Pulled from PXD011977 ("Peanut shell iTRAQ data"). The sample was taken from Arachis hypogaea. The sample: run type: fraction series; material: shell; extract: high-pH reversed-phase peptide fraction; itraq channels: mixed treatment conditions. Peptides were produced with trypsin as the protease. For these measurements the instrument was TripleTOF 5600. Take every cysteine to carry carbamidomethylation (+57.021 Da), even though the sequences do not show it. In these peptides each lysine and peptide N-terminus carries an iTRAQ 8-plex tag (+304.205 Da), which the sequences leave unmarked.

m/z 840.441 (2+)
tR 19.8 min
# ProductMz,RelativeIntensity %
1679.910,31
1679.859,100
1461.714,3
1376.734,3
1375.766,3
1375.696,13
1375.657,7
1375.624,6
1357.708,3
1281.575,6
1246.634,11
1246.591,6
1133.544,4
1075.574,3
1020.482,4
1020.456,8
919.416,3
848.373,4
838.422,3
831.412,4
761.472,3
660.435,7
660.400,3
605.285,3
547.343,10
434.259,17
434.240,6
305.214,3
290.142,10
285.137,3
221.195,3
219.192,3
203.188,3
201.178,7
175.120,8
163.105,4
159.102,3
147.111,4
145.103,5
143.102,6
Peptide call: ELITANELSDDR [confident]
Chemical formula: C63[13C]7H118N19[15N]O27
Theoretical neutral mass: 1678.8680 Da
Bonds covered: 8 of 11
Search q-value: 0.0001
Precursor neutral mass: 1678.867 Da
Stretches of unproven order: N6-E7, L8-D10
Fragment annotation: y1 = 175.120, y2 = 290.142, tag ion = 305.214, b1 = 434.259, b2 = 547.343, y5 = 605.285, b3 = 660.435, b4 = 761.472, y7 = 848.373, y8 = 919.416, y9 = 1020.456, b7 = 1075.574, y10 = 1133.544, y11 = 1246.634